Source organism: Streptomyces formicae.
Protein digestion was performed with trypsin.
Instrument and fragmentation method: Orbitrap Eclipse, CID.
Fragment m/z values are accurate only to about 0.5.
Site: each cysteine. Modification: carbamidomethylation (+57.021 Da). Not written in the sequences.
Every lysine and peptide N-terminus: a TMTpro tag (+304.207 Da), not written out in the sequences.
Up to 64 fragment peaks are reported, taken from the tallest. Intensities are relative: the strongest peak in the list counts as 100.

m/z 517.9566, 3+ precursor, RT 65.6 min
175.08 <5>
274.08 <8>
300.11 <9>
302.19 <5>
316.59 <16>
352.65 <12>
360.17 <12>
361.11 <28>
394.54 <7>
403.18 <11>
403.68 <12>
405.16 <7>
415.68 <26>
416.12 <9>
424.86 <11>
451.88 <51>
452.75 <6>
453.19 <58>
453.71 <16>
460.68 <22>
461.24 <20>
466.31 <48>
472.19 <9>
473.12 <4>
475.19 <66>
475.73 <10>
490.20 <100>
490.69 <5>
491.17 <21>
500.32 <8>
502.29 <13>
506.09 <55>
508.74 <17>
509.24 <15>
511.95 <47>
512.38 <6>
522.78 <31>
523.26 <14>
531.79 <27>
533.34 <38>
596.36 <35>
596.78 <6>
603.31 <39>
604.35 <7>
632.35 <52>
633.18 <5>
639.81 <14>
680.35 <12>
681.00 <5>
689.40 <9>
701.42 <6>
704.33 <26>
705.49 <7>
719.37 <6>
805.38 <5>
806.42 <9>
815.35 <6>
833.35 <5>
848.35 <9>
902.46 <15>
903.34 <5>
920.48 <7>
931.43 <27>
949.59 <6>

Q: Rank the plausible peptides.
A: EVVSETIESVR - 0.99

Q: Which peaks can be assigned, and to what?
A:
- 175.08: y1+
- 274.08: y2+
- 361.11: y3+
- 490.20: y4+
- 603.31: y5+
- 302.19: y5++
- 704.33: y6+
- 352.65: y6++
- 833.35: y7+
- 920.48: y8+
- 460.68: y8++
- 533.34: b2+
- 632.35: b3+
- 719.37: b4+
- 360.17: b4++
- 848.35: b5+
- 424.86: b5++
- 949.59: b6+
- 475.19: b6++
- 531.79: b7++
- 596.36: b8++
- 639.81: b9++
- 689.40: b10++
- 472.19: y4-H2O+
- 815.35: y7-H2O+
- 902.46: y8-H2O+
- 451.88: y8-H2O++
- 701.42: b4-H2O+
- 415.68: b5-H2O++
- 931.43: b6-H2O+
- 466.31: b6-H2O++
- 522.78: b7-H2O++
- 680.35: b10-H2O++
- 511.95: precursor-H2O+++
- 633.18: b3+ 13C
- 705.49: y6+ 13C
- 903.34: y8-H2O+ 13C

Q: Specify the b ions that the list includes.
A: b2, b3, b4, b5, b6, b7, b8, b9 and b10.

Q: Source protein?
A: Uncharacterized protein (J4032_26995, A0ABY3WZ39), residues 50 to 60 (not unique: other genes encoding it, 1).

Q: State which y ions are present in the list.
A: y1, y2, y3, y4, y5, y6, y7 and y8.

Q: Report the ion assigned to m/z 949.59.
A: m/z 949.59 represents b6+, namely the first 6 residues (EVVSET), charge 1+.